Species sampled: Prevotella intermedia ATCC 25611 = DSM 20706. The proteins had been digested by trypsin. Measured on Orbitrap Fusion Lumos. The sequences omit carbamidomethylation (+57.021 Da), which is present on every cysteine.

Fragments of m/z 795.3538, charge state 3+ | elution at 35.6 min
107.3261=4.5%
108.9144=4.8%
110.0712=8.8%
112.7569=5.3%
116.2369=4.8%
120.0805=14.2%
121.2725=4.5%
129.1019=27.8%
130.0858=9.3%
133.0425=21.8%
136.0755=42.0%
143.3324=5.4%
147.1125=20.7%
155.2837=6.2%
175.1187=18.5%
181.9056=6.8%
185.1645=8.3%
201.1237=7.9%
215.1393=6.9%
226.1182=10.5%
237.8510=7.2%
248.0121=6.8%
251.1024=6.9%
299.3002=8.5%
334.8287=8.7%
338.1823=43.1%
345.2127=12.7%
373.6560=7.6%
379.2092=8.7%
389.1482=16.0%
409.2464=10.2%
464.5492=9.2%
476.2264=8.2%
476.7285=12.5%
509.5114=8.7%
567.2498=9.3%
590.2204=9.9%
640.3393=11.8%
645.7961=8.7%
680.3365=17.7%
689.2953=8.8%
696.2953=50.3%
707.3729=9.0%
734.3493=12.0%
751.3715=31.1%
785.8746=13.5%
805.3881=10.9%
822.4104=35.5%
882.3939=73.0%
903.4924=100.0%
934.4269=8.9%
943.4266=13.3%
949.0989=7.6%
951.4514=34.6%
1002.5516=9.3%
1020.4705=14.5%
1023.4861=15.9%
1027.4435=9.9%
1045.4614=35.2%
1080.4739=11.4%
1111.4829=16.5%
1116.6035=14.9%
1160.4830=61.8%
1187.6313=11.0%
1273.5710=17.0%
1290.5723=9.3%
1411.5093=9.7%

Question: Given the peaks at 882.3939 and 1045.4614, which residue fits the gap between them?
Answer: Taking the difference yields 163.0675, in agreement with tyrosine (Y), residue mass 163.0633.

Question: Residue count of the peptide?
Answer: A total of 20 residues.

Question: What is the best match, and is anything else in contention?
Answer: QLHTEAAAECIDYSVENDYR (confidence 0.99)

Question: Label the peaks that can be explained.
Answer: 110.0712 -> imm H, 133.0425 -> imm C(cam), 136.0755 -> imm Y, 175.1187 -> y1+, 251.1024 -> int. YS, 338.1823 -> y2+, 379.2092 -> b3+, 389.1482 -> int. CID, 476.2264 -> b9++, 567.2498 -> y4+, 680.3365 -> b6+, 696.2953 -> y5+, 734.3493 -> b7-NH3+, 751.3715 -> b7+, 805.3881 -> b8-NH3+, 822.4104 -> b8+, 882.3939 -> y7+, 934.4269 -> b9-NH3+, 951.4514 -> b9+, 1027.4435 -> y8-H2O+, 1045.4614 -> y8+, 1111.4829 -> b10+, 1160.4830 -> y9+, 1273.5710 -> y10+

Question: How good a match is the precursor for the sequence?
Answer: With a calculated m/z of 795.3535, the error comes to +0.4 ppm.

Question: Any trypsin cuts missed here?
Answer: No site was missed.

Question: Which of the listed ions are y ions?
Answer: y1, y2, y4, y5, y7, y8, y9 and y10.